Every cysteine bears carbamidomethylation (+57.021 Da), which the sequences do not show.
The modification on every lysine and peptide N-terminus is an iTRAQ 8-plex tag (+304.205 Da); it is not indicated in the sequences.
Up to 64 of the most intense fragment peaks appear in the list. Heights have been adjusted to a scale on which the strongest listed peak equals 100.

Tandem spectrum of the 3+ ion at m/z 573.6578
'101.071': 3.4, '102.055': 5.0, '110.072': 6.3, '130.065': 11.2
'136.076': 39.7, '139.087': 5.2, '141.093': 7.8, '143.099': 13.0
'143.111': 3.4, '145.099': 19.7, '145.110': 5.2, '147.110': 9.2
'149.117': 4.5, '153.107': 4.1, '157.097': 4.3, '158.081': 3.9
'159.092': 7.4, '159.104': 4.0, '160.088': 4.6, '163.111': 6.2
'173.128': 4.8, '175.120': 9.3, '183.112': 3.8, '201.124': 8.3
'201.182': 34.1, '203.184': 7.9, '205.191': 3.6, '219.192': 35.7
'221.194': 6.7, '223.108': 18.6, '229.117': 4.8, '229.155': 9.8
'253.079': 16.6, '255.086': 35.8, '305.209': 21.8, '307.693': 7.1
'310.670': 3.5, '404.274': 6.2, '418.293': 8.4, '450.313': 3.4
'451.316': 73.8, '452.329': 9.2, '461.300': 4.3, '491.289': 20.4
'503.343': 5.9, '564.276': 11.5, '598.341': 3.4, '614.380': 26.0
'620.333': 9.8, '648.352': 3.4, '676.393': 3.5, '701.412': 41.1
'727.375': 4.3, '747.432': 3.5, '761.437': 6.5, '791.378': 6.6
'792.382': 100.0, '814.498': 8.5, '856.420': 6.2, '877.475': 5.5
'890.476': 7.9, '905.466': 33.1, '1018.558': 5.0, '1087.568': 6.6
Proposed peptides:
- WEGDILSYK (prob. 0.99)
Mods: only the fixed ones; Formula: C66[13C]14H123N17[15N]2O22; Theoretical neutral mass: 1717.9500 Da; Error: +0.9 ppm; Matched intensity: 52%; Taxon: Penaeus vannamei; Precursor neutral mass: 1717.952 Da; Order not shown by the fragments: G3-D4
Annotated peaks: imm(E) at 102.055, imm(Y) at 136.076, imm(W) at 159.092, internal-LS-CO at 173.128, internal-LS-H2O at 183.112, internal-LS at 201.124, internal-DI at 229.117, intact tag at 305.209, y2²⁺ at 307.693, y1 at 451.316, b1 at 491.289, y2 at 614.380, b2 at 620.333, y3 at 701.412, b4 at 792.382, y4 at 814.498, a5 at 877.475, b5 at 905.466, b6 at 1018.558, b7-H2O at 1087.568

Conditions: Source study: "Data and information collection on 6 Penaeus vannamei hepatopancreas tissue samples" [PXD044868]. The sample is from Penaeus vannamei. Conditions of this sample: material: hepatopancreas; treatment: white spot syndrome virus infection; time: 12 h post infection. Protein cleavage by trypsin. MS/MS acquired on Q Exactive HF.